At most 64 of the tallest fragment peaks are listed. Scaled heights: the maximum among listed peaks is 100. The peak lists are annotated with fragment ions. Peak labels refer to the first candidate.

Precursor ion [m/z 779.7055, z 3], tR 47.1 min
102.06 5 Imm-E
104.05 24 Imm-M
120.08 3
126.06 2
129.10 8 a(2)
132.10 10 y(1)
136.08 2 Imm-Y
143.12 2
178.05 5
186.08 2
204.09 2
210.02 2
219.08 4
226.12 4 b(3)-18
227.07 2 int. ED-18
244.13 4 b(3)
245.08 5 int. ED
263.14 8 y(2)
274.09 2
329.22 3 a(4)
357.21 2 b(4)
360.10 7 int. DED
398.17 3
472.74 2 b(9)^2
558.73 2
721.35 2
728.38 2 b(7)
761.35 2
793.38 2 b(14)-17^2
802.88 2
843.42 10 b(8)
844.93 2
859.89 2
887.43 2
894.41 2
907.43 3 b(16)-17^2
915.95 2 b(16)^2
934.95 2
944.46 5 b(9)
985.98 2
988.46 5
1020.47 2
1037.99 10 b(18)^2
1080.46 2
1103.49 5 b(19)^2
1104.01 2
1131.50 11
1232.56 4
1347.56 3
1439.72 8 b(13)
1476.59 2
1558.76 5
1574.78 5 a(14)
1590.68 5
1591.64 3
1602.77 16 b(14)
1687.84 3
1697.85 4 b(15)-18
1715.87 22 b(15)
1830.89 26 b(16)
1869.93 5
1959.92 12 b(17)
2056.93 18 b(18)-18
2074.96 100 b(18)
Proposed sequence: VGSLKNEDTPNRQYLDEDML - high
Molecular formula: C98H157N27O37S
Monoisotopic mass: 2336.0954 Da
Mass error: -0.3 ppm
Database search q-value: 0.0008
Taxon: Mus musculus
Measured neutral mass: 2336.095 Da
Residues whose order the peaks leave open: V1-S3, K5-E7, P10-Q13

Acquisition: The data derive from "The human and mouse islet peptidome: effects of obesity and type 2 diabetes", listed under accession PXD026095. The study's record names Homo sapiens and Mus musculus. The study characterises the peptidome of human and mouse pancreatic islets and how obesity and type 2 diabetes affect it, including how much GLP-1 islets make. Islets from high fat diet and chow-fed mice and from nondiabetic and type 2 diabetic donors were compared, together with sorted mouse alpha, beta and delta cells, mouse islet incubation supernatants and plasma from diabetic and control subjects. Sample preparation did not include digestion with a protease. Which instrument? Q Exactive.